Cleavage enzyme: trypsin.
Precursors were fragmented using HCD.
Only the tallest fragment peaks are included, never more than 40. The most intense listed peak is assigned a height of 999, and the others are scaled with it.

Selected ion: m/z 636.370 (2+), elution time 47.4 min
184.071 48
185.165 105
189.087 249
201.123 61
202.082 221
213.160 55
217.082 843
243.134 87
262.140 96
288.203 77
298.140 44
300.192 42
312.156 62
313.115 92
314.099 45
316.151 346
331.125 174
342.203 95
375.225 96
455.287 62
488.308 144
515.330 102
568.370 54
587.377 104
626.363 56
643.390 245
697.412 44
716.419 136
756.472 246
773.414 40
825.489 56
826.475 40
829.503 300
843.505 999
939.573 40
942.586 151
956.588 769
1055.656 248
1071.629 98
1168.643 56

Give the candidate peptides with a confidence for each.
SEVLSLQNILR
How sure: firm, 99%

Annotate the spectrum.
{"y2": 288.203, "y4": 515.330, "y5": 643.390, "y6": 756.472, "y7": 843.505, "y8": 956.588, "y9": 1055.656, "b2": 217.082, "b3": 316.151, "y5-17": 626.363, "y7-18": 825.489, "y7-17": 826.475, "b3-18": 298.140, "a2": 189.087, "int VL-28": 185.165, "int LS": 201.123, "int VL": 213.160, "int VLS": 300.192, "int EVL": 342.203}
Apparently also in the isolation window: NSEILEVLIDK [z=2] - b2 202.082, y2 262.140, b3 331.125, y3 375.225, y4 488.308, y5 587.377, y6 716.419, y7 829.503, y8 942.586, y9 1071.629